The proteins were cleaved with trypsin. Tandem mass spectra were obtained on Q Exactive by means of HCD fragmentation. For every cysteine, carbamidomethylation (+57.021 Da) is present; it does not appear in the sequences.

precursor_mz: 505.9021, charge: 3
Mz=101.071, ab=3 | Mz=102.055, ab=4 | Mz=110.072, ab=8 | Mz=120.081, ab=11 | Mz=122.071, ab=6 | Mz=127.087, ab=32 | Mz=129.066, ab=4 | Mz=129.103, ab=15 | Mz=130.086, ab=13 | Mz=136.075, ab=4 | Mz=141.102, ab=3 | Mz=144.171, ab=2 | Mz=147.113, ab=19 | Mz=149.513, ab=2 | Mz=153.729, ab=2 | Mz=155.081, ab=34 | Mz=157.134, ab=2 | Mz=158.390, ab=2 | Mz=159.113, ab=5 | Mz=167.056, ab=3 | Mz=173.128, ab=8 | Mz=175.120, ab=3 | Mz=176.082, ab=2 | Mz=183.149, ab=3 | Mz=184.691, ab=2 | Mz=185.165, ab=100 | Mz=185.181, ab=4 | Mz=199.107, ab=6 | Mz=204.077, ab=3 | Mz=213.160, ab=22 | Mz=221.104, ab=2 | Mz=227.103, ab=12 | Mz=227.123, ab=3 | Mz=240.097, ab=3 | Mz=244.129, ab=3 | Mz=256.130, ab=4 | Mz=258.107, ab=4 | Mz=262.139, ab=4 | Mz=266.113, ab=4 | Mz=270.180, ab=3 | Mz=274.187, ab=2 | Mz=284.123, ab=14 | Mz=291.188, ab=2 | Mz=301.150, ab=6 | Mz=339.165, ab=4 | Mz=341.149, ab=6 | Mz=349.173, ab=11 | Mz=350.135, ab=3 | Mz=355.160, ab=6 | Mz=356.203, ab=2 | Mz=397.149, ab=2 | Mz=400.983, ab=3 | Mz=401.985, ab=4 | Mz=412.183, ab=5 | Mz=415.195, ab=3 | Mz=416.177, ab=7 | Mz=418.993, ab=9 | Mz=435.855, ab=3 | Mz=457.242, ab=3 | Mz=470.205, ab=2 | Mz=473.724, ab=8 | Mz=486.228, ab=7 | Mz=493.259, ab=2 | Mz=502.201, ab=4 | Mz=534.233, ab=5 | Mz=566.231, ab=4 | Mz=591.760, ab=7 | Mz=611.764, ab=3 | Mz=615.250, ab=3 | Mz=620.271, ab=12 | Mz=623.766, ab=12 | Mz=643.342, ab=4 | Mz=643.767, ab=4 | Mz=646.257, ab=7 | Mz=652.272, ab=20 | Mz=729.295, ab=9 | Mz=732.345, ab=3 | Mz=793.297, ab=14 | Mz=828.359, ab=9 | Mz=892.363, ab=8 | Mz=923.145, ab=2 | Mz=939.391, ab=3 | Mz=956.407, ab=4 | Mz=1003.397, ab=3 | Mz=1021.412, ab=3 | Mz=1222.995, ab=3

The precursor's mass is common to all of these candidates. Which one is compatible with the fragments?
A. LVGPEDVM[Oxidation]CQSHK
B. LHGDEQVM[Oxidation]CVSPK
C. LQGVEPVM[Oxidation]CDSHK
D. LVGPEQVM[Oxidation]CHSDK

D fits best.

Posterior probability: 0.99
Ions assigned:
101.071 imm. Q
102.055 imm. E
110.072 imm. H
127.087 internal-GP-28
129.103 y1-18
130.086 y1-17
147.113 y1
155.081 internal-GP
185.165 a2
199.107 internal-PE-28
213.160 b2
227.103 internal-PE
240.097 internal-EQ-18
244.129 y2-18
258.107 internal-EQ
262.139 y2
266.113 internal-GPE-18
270.180 b3
284.123 internal-GPE
349.173 y3
355.160 internal-PEQ
397.149 y6^2
412.183 internal-GPEQ
416.177 y10^3
486.228 y4
502.201 y8-17^2
566.231 y9-18^2
591.760 y10-64^2
615.250 y10-17^2
620.271 y11-64^2
623.766 y10^2
643.767 y11-17^2
646.257 y5
652.272 y11^2
729.295 y6-64
793.297 y6
892.363 y7
1003.397 y8-17